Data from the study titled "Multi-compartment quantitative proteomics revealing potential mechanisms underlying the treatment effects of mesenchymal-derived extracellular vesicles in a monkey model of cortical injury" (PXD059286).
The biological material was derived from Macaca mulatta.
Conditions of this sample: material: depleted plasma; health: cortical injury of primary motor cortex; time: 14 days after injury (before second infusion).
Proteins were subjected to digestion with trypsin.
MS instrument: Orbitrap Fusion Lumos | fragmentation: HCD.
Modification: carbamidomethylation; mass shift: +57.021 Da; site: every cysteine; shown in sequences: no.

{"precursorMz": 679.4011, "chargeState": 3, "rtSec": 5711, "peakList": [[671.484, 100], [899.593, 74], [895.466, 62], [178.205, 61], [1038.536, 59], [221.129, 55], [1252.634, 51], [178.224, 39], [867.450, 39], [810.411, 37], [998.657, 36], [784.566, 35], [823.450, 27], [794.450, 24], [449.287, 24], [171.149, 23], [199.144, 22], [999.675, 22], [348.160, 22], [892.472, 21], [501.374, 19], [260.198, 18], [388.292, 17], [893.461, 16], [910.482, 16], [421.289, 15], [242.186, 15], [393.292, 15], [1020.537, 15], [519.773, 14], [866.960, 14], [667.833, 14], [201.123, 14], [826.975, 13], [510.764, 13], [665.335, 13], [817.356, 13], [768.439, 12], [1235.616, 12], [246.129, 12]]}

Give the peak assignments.
671.484 y6+
899.593 y8+
1038.536 b9+
1252.634 b11+
998.657 y9+
784.566 y7+
823.450 b7+
794.450 y14++
449.287 b4+
171.149 a2+
199.144 b2+
892.472 b8-H2O+
501.374 y4+
260.198 y2+
388.292 y3+
893.461 b8-NH3+
910.482 b8+
421.289 a4+
242.186 y2-H2O+
1020.537 b9-H2O+
519.773 b9++
510.764 b9-H2O++
1235.616 b11-NH3+

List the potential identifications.
VVLHPNYSQVDIGLIKLK 99%